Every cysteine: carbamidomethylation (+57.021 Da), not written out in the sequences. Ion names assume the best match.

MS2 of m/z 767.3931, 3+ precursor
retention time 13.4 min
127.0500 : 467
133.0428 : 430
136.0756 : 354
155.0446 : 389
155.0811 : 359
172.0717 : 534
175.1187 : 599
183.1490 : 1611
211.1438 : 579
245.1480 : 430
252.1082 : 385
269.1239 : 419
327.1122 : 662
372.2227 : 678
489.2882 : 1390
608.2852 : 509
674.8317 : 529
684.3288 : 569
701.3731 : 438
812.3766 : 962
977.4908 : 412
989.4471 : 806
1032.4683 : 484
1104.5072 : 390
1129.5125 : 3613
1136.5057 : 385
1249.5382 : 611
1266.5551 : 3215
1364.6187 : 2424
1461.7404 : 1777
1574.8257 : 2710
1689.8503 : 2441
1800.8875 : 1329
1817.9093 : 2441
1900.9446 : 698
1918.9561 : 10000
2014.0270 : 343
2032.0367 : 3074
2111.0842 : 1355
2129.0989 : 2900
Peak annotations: {"175.1187": "y1", "489.2882": "y4", "245.1480": "y4++", "701.3731": "y6", "674.8317": "y11++", "1461.7404": "y12", "1574.8257": "y13", "1689.8503": "y14", "1817.9093": "y15", "1918.9561": "y16", "2032.0367": "y17", "2129.0989": "y18", "172.0717": "b2", "269.1239": "b3", "1104.5072": "y9-NH3", "1800.8875": "y15-NH3", "1900.9446": "y16-H2O", "2014.0270": "y17-H2O", "2111.0842": "y18-H2O", "155.0446": "b2-NH3", "183.1490": "int. PL-CO", "211.1438": "int. PL", "136.0756": "immonium Y"}
Ranking:
* GNPLTQDILNLYQEPDGTRR [99%]
Calculated monoisotopic mass: 2299.1557 Da
Precursor error: +0.8 ppm
Matched intensity: 68%
Bond coverage: 11 of 19
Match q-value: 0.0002
Neutral mass: 2299.157 Da
Residues the ladder does not order: G1-N2, N10-E14, P15-D16, G17-R19

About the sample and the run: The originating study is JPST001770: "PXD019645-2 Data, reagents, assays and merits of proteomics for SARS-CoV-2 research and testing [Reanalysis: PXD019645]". Digestion was done with trypsin. Tandem mass spectra were obtained on Orbitrap Fusion Lumos.